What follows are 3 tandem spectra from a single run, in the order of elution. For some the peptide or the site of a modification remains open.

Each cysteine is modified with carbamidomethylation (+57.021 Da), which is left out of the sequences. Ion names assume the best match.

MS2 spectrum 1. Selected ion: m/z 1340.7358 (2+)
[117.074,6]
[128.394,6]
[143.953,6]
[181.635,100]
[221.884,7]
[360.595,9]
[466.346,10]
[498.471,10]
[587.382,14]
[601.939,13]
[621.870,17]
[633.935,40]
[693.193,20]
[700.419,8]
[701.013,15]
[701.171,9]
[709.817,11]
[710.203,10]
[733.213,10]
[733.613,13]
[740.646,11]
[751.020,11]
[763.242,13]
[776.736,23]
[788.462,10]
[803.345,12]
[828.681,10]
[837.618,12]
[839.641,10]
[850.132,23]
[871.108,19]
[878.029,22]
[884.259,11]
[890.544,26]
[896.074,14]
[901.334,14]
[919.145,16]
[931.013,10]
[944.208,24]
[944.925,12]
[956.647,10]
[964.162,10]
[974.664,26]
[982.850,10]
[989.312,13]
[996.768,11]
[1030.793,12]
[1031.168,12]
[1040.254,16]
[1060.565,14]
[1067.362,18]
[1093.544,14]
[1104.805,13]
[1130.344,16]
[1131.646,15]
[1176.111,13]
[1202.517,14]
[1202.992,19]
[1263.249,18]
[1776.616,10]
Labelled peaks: no ion series assigned
Match: no reliable match
Observed mass: 2679.457 Da

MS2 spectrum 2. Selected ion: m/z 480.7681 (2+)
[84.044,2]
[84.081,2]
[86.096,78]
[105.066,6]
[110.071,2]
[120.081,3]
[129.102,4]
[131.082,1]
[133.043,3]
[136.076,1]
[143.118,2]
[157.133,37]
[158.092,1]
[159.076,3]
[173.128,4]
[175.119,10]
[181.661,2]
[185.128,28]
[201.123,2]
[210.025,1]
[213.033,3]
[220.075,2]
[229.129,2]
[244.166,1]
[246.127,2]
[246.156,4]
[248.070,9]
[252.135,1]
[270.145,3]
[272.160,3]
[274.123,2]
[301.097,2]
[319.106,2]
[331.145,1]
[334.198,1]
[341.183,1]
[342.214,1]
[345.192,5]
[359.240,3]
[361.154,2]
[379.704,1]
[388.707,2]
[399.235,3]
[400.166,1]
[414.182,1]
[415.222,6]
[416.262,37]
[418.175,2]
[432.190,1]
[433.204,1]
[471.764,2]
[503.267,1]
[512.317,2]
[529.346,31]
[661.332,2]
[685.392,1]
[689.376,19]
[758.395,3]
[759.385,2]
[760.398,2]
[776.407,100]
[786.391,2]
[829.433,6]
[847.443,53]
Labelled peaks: no ion series assigned
Match: not identified
Observed mass: 959.522 Da

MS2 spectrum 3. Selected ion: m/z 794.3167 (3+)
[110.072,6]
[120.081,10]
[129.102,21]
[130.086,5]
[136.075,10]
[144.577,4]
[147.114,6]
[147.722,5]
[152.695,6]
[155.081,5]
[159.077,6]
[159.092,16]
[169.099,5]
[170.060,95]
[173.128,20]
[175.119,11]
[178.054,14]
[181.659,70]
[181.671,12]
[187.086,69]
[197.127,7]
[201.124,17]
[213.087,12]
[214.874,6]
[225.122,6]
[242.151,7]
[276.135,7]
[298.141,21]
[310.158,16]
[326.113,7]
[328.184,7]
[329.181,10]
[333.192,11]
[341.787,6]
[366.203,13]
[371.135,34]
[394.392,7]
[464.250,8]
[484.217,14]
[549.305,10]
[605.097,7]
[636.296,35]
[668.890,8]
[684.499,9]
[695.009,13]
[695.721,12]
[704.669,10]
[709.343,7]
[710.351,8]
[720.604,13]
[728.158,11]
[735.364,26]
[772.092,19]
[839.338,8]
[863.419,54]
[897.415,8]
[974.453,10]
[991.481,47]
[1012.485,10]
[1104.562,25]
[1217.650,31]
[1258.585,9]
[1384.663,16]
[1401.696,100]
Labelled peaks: no ion series assigned
Match: no peptide assigned
Observed mass: 2379.928 Da

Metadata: The analysed material came from Mus musculus. Sample conditions: material: keratinocytes; genotype: Cre-inducible TurboID-MAP3K1 transgenic. Digest: trypsin. The fragmentation method was HCD, and the measurements were made on Orbitrap Eclipse.